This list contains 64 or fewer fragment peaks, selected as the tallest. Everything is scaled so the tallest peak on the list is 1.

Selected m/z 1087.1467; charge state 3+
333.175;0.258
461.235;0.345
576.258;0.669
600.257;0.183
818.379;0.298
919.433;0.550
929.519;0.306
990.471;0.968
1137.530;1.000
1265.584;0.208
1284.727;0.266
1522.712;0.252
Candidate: EVSNSTVDADNGASDFEAGQQFATELDQGEK, probability 0.90
PTMs: none
Calculated mass: 3258.4073 Da
Mass error: +3.4 ppm
Protein: High-affinity methionine permease (MUP1, P50276)
Position in protein: 29-59
Neutral mass: 3258.418 Da
Order not shown by the fragments: E1-Q20, E25-L26, G29-K31
Annotation:
333.175 → y3
461.235 → y4
576.258 → y5
600.257 → b6-H2O
818.379 → y7
919.433 → y8
990.471 → y9
1137.530 → y10
1265.584 → y11

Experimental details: Organism: Saccharomyces cerevisiae. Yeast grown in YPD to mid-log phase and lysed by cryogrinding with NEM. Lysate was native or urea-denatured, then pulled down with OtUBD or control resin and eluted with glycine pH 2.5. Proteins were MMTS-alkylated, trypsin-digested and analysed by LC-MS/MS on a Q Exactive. Enzyme used for proteolysis: trypsin. Instrument used: Q Exactive.